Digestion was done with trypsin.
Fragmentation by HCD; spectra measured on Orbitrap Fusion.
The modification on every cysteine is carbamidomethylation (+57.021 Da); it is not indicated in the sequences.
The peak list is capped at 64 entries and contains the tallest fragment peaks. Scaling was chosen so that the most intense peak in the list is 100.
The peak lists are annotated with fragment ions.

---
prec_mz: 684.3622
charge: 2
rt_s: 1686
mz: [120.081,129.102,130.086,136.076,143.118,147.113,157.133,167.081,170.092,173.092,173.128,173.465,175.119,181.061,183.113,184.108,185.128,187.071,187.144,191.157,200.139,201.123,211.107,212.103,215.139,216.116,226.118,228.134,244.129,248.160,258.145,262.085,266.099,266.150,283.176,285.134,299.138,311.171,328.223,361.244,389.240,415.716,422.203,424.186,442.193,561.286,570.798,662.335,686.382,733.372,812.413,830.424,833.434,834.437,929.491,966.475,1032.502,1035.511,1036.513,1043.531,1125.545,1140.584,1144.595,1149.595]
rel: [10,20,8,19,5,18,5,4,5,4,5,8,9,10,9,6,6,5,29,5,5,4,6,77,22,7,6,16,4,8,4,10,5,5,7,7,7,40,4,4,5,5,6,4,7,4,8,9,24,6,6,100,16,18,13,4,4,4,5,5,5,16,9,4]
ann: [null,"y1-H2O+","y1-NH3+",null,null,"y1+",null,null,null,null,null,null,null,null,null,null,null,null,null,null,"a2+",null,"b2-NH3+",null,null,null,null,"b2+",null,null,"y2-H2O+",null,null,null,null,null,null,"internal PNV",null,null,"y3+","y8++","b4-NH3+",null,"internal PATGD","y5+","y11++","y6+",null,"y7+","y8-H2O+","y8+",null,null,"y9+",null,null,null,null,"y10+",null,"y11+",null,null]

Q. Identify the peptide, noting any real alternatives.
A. LNPNVPATGDLEK - 99%

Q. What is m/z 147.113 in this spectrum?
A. The peak at m/z 147.113 is assigned to y1+, which represents the last residue (K), charge 1+.

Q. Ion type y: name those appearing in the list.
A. y1, y3, y5, y6, y7, y8, y9, y10 and y11.